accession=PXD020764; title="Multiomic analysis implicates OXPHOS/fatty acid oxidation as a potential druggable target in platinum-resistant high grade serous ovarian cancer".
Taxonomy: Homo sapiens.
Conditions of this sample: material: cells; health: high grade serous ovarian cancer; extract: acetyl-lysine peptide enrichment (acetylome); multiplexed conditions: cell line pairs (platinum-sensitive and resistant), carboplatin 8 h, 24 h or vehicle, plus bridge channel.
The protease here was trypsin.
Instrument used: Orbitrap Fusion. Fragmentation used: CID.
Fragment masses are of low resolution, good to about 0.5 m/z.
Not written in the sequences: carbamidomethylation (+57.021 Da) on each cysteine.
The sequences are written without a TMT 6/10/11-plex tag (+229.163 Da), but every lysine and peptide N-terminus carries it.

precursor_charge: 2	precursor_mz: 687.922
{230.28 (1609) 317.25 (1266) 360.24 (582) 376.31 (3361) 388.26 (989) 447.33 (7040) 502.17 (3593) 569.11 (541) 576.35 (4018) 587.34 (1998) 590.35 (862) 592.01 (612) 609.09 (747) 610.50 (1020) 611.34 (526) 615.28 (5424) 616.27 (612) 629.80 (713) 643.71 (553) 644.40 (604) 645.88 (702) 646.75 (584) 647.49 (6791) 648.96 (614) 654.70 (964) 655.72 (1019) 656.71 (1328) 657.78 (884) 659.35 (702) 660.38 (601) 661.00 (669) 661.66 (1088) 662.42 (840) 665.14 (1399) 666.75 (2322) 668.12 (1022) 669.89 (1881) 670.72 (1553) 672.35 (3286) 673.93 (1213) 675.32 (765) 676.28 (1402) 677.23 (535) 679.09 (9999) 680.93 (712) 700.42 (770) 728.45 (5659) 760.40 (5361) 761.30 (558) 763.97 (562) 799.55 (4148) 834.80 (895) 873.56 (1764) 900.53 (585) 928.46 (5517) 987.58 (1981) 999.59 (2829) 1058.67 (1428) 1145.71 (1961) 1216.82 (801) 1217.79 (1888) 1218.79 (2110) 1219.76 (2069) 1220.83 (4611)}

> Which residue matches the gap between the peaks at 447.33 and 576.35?
Spacing 129.02 -> glutamate (E), residue mass 129.04.

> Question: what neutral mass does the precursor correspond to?
1373.829 Da, calculated as (m/z − 1.00728) × 2.

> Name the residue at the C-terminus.
Lysine (K)

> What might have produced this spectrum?
SANLLAEAK (near certain)

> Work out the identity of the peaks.
317.25: b1
360.24: a2
376.31: y1
388.26: b2
447.33: y2
502.17: b3
576.35: y3
587.34: a4
615.28: b4
616.27: b4+i
647.49: y4
679.09: p-H2O^2
700.42: a5
728.45: b5
760.40: y5
761.30: y5+i
799.55: b6
873.56: y6
900.53: a7
928.46: b7
987.58: y7
999.59: b8
1058.67: y8